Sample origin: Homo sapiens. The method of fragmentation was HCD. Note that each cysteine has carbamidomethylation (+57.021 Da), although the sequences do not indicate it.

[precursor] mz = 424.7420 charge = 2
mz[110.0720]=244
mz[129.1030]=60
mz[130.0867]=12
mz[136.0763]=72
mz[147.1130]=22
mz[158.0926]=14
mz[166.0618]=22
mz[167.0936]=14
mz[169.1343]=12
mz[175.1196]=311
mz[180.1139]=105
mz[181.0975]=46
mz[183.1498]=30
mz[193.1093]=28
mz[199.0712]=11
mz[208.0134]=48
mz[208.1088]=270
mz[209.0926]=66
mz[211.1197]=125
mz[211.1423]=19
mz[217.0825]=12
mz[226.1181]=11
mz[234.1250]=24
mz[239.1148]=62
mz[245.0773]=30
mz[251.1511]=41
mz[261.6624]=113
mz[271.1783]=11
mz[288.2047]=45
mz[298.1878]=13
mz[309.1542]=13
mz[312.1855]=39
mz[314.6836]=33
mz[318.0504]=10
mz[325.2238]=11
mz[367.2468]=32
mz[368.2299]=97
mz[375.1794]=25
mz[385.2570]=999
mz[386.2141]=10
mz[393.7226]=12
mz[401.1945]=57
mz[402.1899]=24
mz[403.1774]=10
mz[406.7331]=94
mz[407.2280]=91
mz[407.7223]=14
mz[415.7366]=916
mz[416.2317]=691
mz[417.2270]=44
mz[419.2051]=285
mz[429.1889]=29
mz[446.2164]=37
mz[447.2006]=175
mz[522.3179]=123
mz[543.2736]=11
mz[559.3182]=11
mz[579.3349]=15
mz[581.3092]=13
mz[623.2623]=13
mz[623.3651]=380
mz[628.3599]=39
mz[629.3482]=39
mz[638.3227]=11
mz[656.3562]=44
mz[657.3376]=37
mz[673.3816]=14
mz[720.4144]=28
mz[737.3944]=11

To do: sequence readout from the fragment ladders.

Neutral mass 847.469 Da (precursor m/z 424.7420, 2+).

The y ions, taken from the C-terminus, build up from water plus a proton (19.018):
y1 175.1196: +156.1018 = R
y2 288.2047: +113.0851 = L/I
y3 385.2570: +97.0523 = P
y4 522.3179: +137.0609 = H
y5 623.3651: +101.0472 = T
y6 720.4144: +97.0493 = P
MH+ exceeds the last y ion by 128.06, corresponding to Q

The assignment is QPTHPIR, and calculation gives its mass as 847.466 Da. Caveat: nothing in these steps tells L from I.

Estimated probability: 99%
Ions assigned:
110.0720 → H immonium
158.0926 → y1-NH3
175.1196 → y1
208.1088 → b2-H2O
209.0926 → b2-NH3
211.1197 → int. TH-CO
226.1181 → b2
239.1148 → int. TH
261.6624 → y4++
271.1783 → y2-NH3
288.2047 → y2
309.1542 → b3-H2O
312.1855 → y5++
367.2468 → y3-H2O
368.2299 → y3-NH3
385.2570 → y3
415.7366 → precursor-H2O++
416.2317 → precursor-NH3++
446.2164 → b4-H2O
447.2006 → b4-NH3
522.3179 → y4
543.2736 → b5-H2O
623.3651 → y5
656.3562 → b6-H2O
657.3376 → b6-NH3
720.4144 → y6